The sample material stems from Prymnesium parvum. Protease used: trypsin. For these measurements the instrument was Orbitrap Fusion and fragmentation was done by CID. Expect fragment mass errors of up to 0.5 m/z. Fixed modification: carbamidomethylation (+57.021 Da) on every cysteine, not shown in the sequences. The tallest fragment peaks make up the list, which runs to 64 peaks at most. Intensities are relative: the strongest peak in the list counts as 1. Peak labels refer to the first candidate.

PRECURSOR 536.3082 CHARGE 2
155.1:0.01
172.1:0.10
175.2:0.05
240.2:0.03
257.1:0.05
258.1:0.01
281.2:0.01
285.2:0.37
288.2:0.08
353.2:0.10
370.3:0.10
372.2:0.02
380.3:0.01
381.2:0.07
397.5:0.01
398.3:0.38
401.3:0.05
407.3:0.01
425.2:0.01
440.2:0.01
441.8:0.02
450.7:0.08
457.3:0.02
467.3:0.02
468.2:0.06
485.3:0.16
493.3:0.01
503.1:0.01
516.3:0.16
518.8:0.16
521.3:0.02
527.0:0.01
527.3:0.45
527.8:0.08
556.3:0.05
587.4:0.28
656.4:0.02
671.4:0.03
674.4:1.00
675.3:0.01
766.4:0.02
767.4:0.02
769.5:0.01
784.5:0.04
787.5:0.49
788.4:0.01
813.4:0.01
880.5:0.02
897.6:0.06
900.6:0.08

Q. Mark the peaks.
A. [(172.1, "b(2)"), (175.2, "y(1)"), (257.1, "a(3)"), (285.2, "b(3)"), (288.2, "y(2)"), (370.3, "a(4)"), (381.2, "b(4)-NH3"), (398.3, "b(4)"), (401.3, "y(3)"), (450.7, "y(8) 2+"), (467.3, "b(5)-H2O"), (468.2, "b(5)-NH3"), (485.3, "b(5)"), (516.3, "y(4)"), (527.3, "parent-H2O 2+"), (556.3, "b(6)"), (587.4, "y(5)"), (671.4, "b(7)"), (674.4, "y(6)"), (675.3, "y(6) isotope"), (784.5, "b(8)"), (787.5, "y(7)"), (788.4, "y(7) isotope"), (897.6, "b(9)"), (900.6, "y(8)")]

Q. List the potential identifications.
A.
1. GNLLSADLLR [99%]

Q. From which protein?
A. NAD(P)-binding domain-containing protein (AB1Y20_022834, A0AB34JEV9), residues 77 to 86.

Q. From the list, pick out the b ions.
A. b2, b3, b4, b5, b6, b7, b8 and b9.

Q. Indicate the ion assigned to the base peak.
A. The peak at m/z 674.4 is y(6): the last 6 residues (SADLLR), charge 1+.